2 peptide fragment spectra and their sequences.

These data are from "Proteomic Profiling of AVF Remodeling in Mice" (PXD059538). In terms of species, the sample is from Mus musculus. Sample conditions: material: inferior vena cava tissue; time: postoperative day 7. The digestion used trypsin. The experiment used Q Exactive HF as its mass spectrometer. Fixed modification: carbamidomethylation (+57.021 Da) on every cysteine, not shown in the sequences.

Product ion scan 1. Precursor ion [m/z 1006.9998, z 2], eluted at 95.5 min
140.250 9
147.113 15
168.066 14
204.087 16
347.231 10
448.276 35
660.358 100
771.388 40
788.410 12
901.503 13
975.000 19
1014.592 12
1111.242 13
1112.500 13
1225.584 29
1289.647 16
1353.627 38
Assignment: KGGETSEM[+15.9949]YLIQPDTSIK
Match confidence: 90%
Calculated mass: 2011.9772 Da | Mass error: +3.9 ppm | Neutral mass: 2011.985 Da
Fragment ions: 147.113 [y1], 347.231 [y3], 448.276 [y4], 660.358 [y6], 788.410 [y7], 901.503 [y8], 1014.592 [y9], 1112.500 [b10], 1225.584 [b11], 1353.627 [b12], 771.388 [y7-NH3], 1289.647 [b12-CH4SO], 975.000 [p-CH4SO++]

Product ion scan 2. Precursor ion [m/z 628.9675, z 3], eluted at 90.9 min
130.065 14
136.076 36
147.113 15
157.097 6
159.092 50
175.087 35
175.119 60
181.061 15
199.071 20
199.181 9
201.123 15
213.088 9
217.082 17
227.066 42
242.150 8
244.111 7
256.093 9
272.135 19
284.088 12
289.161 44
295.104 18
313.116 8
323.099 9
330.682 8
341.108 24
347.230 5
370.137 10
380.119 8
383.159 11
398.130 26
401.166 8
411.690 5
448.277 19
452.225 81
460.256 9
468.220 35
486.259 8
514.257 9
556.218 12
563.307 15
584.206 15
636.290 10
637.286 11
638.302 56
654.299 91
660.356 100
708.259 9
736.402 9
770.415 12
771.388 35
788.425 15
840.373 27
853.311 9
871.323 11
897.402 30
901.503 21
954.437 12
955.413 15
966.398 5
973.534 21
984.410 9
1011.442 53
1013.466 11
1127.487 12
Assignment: GGETSEM[+15.9949]YLIQPDTSIK
Match confidence: 99%
Calculated mass: 1883.8823 Da | Mass error: -0.8 ppm | Neutral mass: 1883.881 Da
Fragment ions: 147.113 [y1], 347.230 [y3], 448.277 [y4], 563.307 [y5], 660.356 [y6], 330.682 [y6++], 788.425 [y7], 901.503 [y8], 708.259 [b7], 871.323 [b8], 984.410 [b9], 770.415 [y7-H2O], 771.388 [y7-NH3], 853.311 [b8-H2O], 966.398 [b9-H2O], 401.166 [internal PDTS], 514.257 [internal PDTSI], 136.076 [immonium Y]